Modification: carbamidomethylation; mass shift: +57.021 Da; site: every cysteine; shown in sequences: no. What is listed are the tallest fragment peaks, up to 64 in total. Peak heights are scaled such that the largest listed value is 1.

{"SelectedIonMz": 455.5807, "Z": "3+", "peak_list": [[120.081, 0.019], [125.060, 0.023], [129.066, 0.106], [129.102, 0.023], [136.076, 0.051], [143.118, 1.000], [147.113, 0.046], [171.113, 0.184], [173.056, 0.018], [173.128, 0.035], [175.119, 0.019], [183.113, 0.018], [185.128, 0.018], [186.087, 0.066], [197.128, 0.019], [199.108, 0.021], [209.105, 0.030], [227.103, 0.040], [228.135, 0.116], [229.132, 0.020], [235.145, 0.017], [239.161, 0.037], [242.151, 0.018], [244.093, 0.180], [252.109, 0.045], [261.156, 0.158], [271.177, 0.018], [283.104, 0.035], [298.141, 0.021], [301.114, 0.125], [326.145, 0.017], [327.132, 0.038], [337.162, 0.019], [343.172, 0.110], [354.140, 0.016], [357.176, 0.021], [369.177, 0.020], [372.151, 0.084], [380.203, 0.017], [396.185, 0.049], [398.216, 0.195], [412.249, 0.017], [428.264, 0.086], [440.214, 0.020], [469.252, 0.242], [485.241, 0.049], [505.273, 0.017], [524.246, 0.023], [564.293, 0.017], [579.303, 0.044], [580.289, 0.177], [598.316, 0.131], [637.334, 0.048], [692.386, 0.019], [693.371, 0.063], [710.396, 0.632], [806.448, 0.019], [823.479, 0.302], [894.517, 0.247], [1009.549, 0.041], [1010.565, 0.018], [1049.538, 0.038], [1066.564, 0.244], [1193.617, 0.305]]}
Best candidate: GLGAGDALLQAHNK
Estimated confidence: confident
Mods: none; Molecular formula: C58H97N19O19; Backbone bonds with an ion: 11 of 13; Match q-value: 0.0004; Measured neutral mass: 1363.720 Da
Annotated peaks: GA internal (129.066) | y1-H2O+ (129.102) | a2+ (143.118) | y1+ (147.113) | b2+ (171.113) | GD internal (173.056) | AL internal (185.128) | GAG internal (186.087) | AH internal (209.105) | b3+ (228.135) | LQ internal (242.151) | AGD internal (244.093) | HN internal (252.109) | y2+ (261.156) | GAGD internal (301.114) | QAH internal (337.162) | GDAL internal (357.176) | y3-H2O+ (380.203) | y3+ (398.216) | y4+ (469.252) | y9++ (505.273) | b7-H2O+ (524.246) | y5-NH3+ (580.289) | b8-H2O+ (637.334) | y6-NH3+ (693.371) | y6+ (710.396) | y7-NH3+ (806.448) | y7+ (823.479) | y8+ (894.517) | y9+ (1009.549) | y10-NH3+ (1049.538) | y10+ (1066.564)

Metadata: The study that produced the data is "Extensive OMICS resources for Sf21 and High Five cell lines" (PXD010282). The study's record names Spodoptera frugiperda and Trichoplusia ni. Sample conditions: strain: High Five; material: cells; extract: tryptic peptides, high pH reversed-phase prefractionated; method: MaxQuant Andromeda peak list, HCD FTMS. Digest: trypsin. Multiply charged fragments may be listed at their singly charged m/z, since the data were charge-deconvoluted.